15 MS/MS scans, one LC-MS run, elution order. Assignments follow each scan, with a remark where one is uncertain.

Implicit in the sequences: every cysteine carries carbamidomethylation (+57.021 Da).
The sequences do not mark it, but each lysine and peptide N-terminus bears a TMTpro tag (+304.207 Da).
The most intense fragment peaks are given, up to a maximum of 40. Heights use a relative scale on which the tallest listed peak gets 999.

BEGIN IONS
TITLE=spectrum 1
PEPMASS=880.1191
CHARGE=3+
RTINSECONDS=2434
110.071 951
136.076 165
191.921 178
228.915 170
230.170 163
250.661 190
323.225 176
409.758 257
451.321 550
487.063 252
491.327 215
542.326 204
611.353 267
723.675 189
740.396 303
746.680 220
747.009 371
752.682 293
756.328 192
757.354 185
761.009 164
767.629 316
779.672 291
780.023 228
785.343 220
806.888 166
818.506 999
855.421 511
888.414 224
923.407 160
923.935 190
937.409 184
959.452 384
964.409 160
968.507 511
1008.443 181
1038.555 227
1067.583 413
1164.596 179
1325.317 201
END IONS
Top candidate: T[Phospho]PGPPSSQGSPVDTQPAAQK - 55% or other - 45%
Ion assignments:
mz,ion
451.321,y1 +K
818.506,y5
409.758,y5^2+
542.326,b3-H3PO4
1038.555,b8-H3PO4

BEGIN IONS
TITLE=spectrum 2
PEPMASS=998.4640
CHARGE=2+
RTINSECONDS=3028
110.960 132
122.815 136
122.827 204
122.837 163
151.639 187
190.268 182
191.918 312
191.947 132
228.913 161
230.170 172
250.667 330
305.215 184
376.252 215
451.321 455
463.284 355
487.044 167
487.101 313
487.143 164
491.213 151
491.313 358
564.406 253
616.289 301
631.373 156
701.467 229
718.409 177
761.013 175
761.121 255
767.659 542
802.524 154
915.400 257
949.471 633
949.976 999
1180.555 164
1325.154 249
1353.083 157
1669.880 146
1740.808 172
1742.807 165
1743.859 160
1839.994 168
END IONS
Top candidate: ASPASPVS[Phospho]PSDCPSPR - 90%
Monoisotopic mass: 1994.9093 Da | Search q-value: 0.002 | Protein match: SAM and SH3 domain-containing protein 1 (Sash1, P59808)
Ion assignments:
mz,ion
616.289,y5
915.400,y8 +PSD
376.252,b1 +A
463.284,b2 +S
631.373,b4 +PA
718.409,b5 +S
949.471,parent-H3PO4^2+
305.215,tag ion
949.976,parent-H3PO4^2+ isotope

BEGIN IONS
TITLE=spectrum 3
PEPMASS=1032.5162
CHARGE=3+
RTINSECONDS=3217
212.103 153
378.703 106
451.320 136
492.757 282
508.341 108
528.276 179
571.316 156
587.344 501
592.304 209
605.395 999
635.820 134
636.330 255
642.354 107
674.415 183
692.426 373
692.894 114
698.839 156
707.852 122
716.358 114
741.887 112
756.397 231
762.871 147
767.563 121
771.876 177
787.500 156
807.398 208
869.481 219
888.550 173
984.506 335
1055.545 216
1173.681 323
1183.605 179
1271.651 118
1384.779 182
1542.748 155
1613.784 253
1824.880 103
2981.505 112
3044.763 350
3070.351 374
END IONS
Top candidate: EHANIDAQSGSQAPNPSTTIS[Phospho]PGK - 85% or EHANIDAQSGSQAPNPSTT[Phospho]ISPGK - 10%
The site of the modification is ambiguous.
Monoisotopic mass: 3094.5218 Da | Protein match: NAD-dependent protein deacetylase sirtuin-2 (Sirt2, Q8VDQ8)
Ion assignments (first sequence):
mz,ion
451.320,y1 +K
508.341,y2 +G
605.395,y3 +P
1271.651,y9
636.330,y9^2+
741.887,y11^2+ +PN
571.316,b2 +EH
642.354,b3 +A
756.397,b4 +N
378.703,b4^2+
869.481,b5 +I
984.506,b6 +D
492.757,b6^2+
1055.545,b7 +A
528.276,b7^2+
1183.605,b8 +Q
592.304,b8^2+
635.820,b9^2+ +S
707.852,b11^2+ +GS
1542.748,b12 +Q
771.876,b12^2+
1613.784,b13 +A
807.398,b13^2+
1824.880,b15 +PN
674.415,y4-H3PO4
787.500,y5-H3PO4
888.550,y6-H3PO4
1173.681,y9-H3PO4
587.344,y9-H3PO4^2+
1384.779,y11-H3PO4
692.894,y11-H3PO4^2+
698.839,b11-H2O^2+
762.871,b12-H2O^2+
212.103,int(PN)

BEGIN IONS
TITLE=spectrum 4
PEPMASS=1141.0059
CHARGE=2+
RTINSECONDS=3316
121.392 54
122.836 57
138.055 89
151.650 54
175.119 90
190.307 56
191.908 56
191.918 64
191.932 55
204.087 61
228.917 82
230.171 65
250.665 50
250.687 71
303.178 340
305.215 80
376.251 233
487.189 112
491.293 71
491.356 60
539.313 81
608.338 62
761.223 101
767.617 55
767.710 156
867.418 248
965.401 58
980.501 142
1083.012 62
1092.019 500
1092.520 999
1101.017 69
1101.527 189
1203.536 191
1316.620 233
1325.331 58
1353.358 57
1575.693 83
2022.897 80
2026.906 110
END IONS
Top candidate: AYS[Phospho]GSDLPSGTGSGGGGADGAR - 85% or other - 15%
Monoisotopic mass: 2279.9980 Da | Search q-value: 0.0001 | Protein match: E3 ubiquitin-protein ligase ZNRF2 (Znrf2, Q71FD5)
Ion assignments:
mz,ion
175.119,y1 +R
303.178,y3 +GA
1203.536,y15
1316.620,y16 +L
1575.693,y19 +GSD
376.251,b1 +A
539.313,b2 +Y
965.401,b6
608.338,b3-H3PO4
867.418,b6-H3PO4
980.501,b7-H3PO4
1092.019,parent-H3PO4^2+
305.215,tag ion
1092.520,parent-H3PO4^2+ isotope

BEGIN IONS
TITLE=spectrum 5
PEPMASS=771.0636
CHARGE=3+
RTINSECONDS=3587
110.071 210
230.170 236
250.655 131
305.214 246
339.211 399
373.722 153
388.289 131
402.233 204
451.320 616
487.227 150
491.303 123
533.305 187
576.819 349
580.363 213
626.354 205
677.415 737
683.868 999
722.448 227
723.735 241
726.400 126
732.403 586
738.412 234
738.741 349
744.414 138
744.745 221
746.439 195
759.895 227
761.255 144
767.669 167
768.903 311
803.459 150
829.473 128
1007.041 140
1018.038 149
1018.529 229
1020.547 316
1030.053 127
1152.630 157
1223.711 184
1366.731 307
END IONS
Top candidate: RPYGSSLSVDTS[Phospho]PEK - 99%
Monoisotopic mass: 2310.1754 Da | Protein match: USP6 N-terminal-like protein (Usp6nl, Q80XC3)
Ion assignments:
mz,ion
451.320,y1 +K
580.363,y2 +E
677.415,y3 +P
339.211,y3^2+
533.305,b7^2+
1152.630,b8 +S
576.819,b8^2+
626.354,b9^2+ +V
1366.731,b10 +D
683.868,b10^2+
746.439,y4-H3PO4
373.722,y4-H3PO4^2+
768.903,b12-H3PO4^2+
738.412,parent-H3PO4^3+
305.214,tag ion
738.741,parent-H3PO4^3+ isotope

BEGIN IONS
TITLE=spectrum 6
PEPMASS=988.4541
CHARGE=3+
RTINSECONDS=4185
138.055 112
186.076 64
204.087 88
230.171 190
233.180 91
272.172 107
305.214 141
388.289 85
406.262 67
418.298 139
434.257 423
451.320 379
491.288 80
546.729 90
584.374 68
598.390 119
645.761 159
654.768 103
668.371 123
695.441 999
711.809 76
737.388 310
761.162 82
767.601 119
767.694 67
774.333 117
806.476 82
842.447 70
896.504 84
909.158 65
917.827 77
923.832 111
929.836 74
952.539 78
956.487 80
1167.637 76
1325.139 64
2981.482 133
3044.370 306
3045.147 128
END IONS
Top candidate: EPHS[Phospho]PCSELGSACSQEQPFK - 98%
Monoisotopic mass: 2962.3488 Da | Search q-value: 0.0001 | Protein match: ETS translocation variant 1 (Etv1, P41164)
Ion assignments:
mz,ion
451.320,y1 +K
598.390,y2 +F
695.441,y3 +P
952.539,y5 +EQ
1167.637,y7 +SQ
434.257,b1 +E
668.371,b3 +PH
546.729,b6^2+ +S[Phospho]PC
654.768,b8^2+ +SE
806.476,y4-NH3
737.388,b4-H3PO4
645.761,b8-H2O^2+
774.333,b11-H2O^2+
406.262,a1
305.214,tag ion

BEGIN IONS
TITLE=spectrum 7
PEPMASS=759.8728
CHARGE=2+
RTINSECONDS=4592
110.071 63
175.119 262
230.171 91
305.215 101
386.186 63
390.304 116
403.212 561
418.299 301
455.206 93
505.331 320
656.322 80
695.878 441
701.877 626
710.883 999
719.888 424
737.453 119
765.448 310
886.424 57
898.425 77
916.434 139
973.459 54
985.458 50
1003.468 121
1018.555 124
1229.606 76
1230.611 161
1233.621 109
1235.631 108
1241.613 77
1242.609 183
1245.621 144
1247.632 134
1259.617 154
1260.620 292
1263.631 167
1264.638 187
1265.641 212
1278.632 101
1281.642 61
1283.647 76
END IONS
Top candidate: LSPYPSS[Phospho]PMR - 90% or LSPYPS[Phospho]SPMR - 10%
The site of the modification is ambiguous.
Monoisotopic mass: 1517.7274 Da | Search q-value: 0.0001 | Protein match: WD repeat-containing protein 47 (Wdr47, Q8CGF6)
Ion assignments (first sequence):
mz,ion
175.119,y1 +R
403.212,y3 +PM
418.299,b1 +L
505.331,b2 +S
765.448,b4 +PY
386.186,y3-NH3
656.322,y6-H3PO4
916.434,y8-H3PO4
1003.468,y9-H3PO4
1018.555,b7-H3PO4
390.304,a1
737.453,a4
710.883,parent-H3PO4^2+
305.215,tag ion

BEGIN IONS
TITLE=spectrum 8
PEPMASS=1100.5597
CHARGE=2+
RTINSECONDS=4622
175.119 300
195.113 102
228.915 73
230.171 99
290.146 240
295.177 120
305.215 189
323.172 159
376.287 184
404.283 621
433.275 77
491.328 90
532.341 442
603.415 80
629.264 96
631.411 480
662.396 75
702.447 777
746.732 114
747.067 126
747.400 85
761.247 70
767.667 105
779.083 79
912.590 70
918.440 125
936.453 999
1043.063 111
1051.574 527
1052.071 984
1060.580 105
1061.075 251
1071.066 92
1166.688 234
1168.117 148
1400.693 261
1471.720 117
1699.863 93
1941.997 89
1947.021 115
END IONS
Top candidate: VQVAPLQGS[Phospho]PPLSHDDR - 99%
Monoisotopic mass: 2199.1010 Da | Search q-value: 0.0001 | Protein match: Tight junction protein 2 (Tjp2, Q9Z0U1)
Ion assignments:
mz,ion
175.119,y1 +R
290.146,y2 +D
629.264,y5 +SHD
936.453,y8 +PPL
404.283,b1 +V
532.341,b2 +Q
631.411,b3 +V
702.447,b4 +A
912.590,b6 +PL
918.440,y8-H2O
1400.693,y13-H3PO4
1471.720,y14-H3PO4
1166.688,b9-H3PO4
376.287,a1
603.415,a3
1051.574,parent-H3PO4^2+
195.113,int(PP)
305.215,tag ion
1052.071,parent-H3PO4^2+ isotope

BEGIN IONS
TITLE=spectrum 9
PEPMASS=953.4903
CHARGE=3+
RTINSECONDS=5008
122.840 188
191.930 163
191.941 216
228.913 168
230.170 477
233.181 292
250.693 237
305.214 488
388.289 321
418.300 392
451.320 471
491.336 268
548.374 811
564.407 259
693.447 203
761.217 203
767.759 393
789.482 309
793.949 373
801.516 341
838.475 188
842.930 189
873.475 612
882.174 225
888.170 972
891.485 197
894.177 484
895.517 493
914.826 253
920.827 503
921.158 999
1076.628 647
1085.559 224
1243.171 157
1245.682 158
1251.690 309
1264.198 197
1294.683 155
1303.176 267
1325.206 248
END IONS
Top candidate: LGTGGGGS[Phospho]PDKS[Phospho]PSAQELK - 80% or LGT[Phospho]GGGGSPDKS[Phospho]PSAQELK - 10%
The site of the modification is ambiguous.
Protein match: E3 ubiquitin-protein ligase CHIP (Stub1, Q9WUD1)
Ion assignments (first sequence):
mz,ion
451.320,y1 +K
564.407,y2 +L
693.447,y3 +E
1076.628,y7
838.475,y9^2+ +KS[Phospho]
418.300,b1 +L
789.482,y9-H3PO4^2+
895.517,y11-H3PO4^2+
873.475,b8-H3PO4
1085.559,b10-H3PO4
842.930,b12-H3PO4^2+
548.374,a3
920.827,parent-H3PO4^3+
305.214,tag ion
921.158,parent-H3PO4^3+ isotope

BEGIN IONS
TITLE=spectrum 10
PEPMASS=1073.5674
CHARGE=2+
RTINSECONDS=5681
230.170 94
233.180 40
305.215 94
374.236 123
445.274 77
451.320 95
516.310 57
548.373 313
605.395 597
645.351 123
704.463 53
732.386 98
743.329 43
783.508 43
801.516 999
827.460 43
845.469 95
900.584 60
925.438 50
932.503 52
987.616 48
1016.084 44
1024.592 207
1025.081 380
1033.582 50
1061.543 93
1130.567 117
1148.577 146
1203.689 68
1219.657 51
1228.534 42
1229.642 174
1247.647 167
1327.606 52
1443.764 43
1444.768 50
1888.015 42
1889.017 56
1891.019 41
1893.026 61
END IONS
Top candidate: S[Phospho]AAESISESVPVGPK - 99%
Monoisotopic mass: 2145.1216 Da | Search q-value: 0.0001 | Protein match: Ubiquitin carboxyl-terminal hydrolase 5 (Usp5, P56399)
Ion assignments:
mz,ion
451.320,y1 +K
548.373,y2 +P
605.395,y3 +G
704.463,y4 +V
801.516,y5 +P
900.584,y6 +V
987.616,y7 +S
1203.689,y9 +SE
743.329,b4
445.274,b2-H3PO4
516.310,b3-H3PO4
645.351,b4-H3PO4
732.386,b5-H3PO4
845.469,b6-H3PO4
925.438,b6-H2O
932.503,b7-H3PO4
1061.543,b8-H3PO4
1148.577,b9-H3PO4
1228.534,b9-H2O
1247.647,b10-H3PO4
1327.606,b10-H2O
1443.764,b12-H3PO4
305.215,tag ion
1444.768,b12-H3PO4 isotope

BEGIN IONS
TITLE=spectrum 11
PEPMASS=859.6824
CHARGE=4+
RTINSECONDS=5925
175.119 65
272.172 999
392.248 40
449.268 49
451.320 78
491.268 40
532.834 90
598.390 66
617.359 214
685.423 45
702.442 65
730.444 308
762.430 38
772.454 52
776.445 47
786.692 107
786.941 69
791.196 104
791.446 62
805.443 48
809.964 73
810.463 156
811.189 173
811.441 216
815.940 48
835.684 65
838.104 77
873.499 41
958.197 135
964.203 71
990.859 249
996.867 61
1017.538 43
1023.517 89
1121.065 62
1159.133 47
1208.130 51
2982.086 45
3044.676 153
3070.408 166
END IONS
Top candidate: EPTKPLES[Phospho]PTS[Phospho]PVSNETTSSFK - 60% or EPTKPLES[Phospho]PT[Phospho]SPVSNETTSSFK - 5% or EPTKPLESPT[Phospho]S[Phospho]PVSNETTSSFK - 5% or other - 30%
The site of the modification is ambiguous.
Ion assignments (first sequence):
mz,ion
451.320,y1 +K
598.390,y2 +F
685.423,y3 +S
772.454,y4 +S
873.499,y5 +T
532.834,b4^2+
1017.538,b13-H3PO4^2+

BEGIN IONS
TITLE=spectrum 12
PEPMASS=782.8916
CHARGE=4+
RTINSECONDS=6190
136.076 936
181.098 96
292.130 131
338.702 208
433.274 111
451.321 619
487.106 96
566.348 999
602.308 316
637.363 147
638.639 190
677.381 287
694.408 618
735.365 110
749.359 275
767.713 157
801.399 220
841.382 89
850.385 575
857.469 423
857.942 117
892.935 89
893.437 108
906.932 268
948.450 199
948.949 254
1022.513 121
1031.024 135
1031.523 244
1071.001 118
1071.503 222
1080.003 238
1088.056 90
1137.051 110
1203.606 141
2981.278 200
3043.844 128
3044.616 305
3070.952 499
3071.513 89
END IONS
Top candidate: QGFPDRES[Phospho]PVSDLTSTGLYQDK - 99%
Monoisotopic mass: 3127.5360 Da | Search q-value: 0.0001 | Protein match: Microtubule-associated protein 1B (Map1b, P14873)
Ion assignments:
mz,ion
451.321,y1 +K
566.348,y2 +D
694.408,y3 +Q
857.469,y4 +Y
433.274,b1 +Q
637.363,b3 +GF
749.359,b10^2+
850.385,b12^2+ +SD
906.932,b13^2+ +L
1080.003,b17^2+
677.381,y3-NH3
338.702,y3-H2O^2+
1203.606,b8-H3PO4
602.308,b8-H3PO4^2+
801.399,b12-H3PO4^2+
841.382,b12-H2O^2+
857.942,b13-H3PO4^2+
948.450,b14-H2O^2+
948.949,b14-NH3^2+
1031.024,b17-H3PO4^2+
1071.001,b17-H2O^2+
1071.503,b17-NH3^2+
292.130,int(YQ)
136.076,imm(Y)
1031.523,b17-H3PO4^2+ isotope

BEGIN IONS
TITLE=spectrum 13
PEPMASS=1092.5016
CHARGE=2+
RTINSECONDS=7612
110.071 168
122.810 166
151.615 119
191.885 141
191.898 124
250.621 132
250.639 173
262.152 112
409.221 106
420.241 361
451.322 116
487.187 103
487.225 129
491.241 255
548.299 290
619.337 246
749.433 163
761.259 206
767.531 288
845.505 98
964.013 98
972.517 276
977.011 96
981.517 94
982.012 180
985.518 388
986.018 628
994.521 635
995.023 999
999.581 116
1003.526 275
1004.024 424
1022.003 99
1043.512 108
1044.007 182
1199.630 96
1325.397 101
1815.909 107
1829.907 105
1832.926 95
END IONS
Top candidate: DQAT[Phospho]SMS[Phospho]HINLLFSR - 45% or DQATS[Phospho]MS[Phospho]HINLLFSR - 40% or DQAT[Phospho]S[Phospho]MSHINLLFSR - 10%
The site of the modification is ambiguous.
Protein match: Family with sequence similarity 171, member A1 (Fam171a1, A2ATK9)
Ion assignments (first sequence):
mz,ion
262.152,y2 +SR
409.221,y3 +F
749.433,y6 +NLL
999.581,y8 +HI
420.241,b1 +D
548.299,b2 +Q
619.337,b3 +A
1199.630,y10-H3PO4
1043.512,parent-H3PO4^2+
110.071,imm(H)
1044.007,parent-H3PO4^2+ isotope

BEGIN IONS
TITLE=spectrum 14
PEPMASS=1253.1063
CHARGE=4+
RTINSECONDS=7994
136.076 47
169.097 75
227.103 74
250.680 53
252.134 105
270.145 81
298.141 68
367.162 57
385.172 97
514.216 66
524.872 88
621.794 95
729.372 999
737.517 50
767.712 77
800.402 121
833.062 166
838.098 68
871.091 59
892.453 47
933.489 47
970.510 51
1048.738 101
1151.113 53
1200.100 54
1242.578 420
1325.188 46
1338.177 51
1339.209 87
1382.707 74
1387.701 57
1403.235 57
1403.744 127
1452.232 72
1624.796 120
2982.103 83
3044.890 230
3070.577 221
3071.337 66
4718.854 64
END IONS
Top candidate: KVVIPRDS[Phospho]DS[Phospho]GDALCDLYVEPEASPATLPATEDPPCLSR - 90%
Monoisotopic mass: 5008.3774 Da | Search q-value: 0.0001 | Protein match: APC membrane recruitment protein 2 (Amer2, Q8CCJ4)
Ion assignments:
mz,ion
729.372,y6
1242.578,y11
621.794,y11^2+
1624.796,y15
737.517,b1 +K
1048.738,b4 +VVI
524.872,b4^2+
833.062,b16^3+
970.510,b12-H3PO4^2+
1200.100,b16-H3PO4^2+
1338.177,b18-H3PO4^2+
1387.701,b19-H3PO4^2+
1452.232,b20-H3PO4^2+
169.097,int(PA)
227.103,int(EP)
252.134,int(PAT-H2O)
270.145,int(PAT)
298.141,int(PEA)
385.172,int(PEAS)
514.216,int(PATED)
136.076,imm(Y)

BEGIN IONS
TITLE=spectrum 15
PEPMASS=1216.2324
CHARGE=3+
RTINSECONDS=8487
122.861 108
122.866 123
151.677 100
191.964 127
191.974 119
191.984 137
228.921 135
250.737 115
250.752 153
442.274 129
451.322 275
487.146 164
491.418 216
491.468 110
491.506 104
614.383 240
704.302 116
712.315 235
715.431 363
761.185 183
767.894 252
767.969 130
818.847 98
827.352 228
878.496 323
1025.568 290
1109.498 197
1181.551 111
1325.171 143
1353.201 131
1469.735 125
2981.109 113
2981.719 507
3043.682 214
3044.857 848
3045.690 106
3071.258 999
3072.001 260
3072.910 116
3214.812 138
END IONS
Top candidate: HSS[Phospho]ADNLANEM[Oxidation]TYITETEDVFYTYK - 50% or HS[Phospho]SADNLANEM[Oxidation]TYITETEDVFYTYK - 40%
The site of the modification is ambiguous.
Protein match: Tyrosine-protein phosphatase non-receptor type 3 (Ptpn3, A2ALK8)
Ion assignments (first sequence):
mz,ion
451.322,y1 +K
614.383,y2 +Y
715.431,y3 +T
878.496,y4 +Y
1025.568,y5 +F
442.274,b1 +H
1109.498,b7
712.315,b10^2+ +ANE
827.352,b12-H2O^2+

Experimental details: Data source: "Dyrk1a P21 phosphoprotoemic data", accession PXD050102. Species of origin: Mus musculus. The study characterises knock-in mice carrying a human autism-linked Dyrk1a frameshift mutation (I48K) and tests whether early chronic lithium treatment rescues their phenotypes. Whole-brain phospho-proteomes were compared between wild-type and mutant mice, vehicle- or lithium-treated, at postnatal day 21. Only two fraction runs are deposited, so each run likely holds several conditions. Sample details: material: whole brain; time: postnatal day 21; extract: phosphopeptide immunoaffinity enrichment. Digest: trypsin. Measured on Orbitrap Fusion (HCD).